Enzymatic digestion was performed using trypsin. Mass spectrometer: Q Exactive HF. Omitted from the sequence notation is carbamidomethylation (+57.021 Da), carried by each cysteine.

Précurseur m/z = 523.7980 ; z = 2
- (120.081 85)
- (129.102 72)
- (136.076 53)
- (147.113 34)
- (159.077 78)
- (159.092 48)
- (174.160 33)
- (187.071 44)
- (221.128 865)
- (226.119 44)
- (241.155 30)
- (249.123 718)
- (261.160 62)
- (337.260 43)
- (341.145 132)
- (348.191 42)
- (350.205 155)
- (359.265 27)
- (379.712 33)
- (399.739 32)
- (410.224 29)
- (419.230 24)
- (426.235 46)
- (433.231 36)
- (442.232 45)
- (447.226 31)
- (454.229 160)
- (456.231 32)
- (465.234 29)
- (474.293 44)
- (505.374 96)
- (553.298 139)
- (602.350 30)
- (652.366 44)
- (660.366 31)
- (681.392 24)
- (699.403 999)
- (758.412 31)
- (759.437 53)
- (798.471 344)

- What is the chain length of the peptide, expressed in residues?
  Residue count: 9.

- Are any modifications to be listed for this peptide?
  Nope.

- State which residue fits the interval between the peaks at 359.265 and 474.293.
  Peak-to-peak difference 115.028; matches aspartate (D), residue mass 115.027.

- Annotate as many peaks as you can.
  120.081 -> imm F, 129.102 -> y1-18, 147.113 -> y1, 221.128 -> a2, 226.119 -> internal PQ, 249.123 -> b2, 341.145 -> internal PQD, 348.191 -> b3, 350.205 -> y6^2+, 359.265 -> y3, 399.739 -> y7^2+, 454.229 -> internal PQDL, 474.293 -> y4, 553.298 -> internal PQDLV, 602.350 -> y5, 681.392 -> y6-18, 699.403 -> y6, 798.471 -> y7

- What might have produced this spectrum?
  1) TFVPQDLVK | high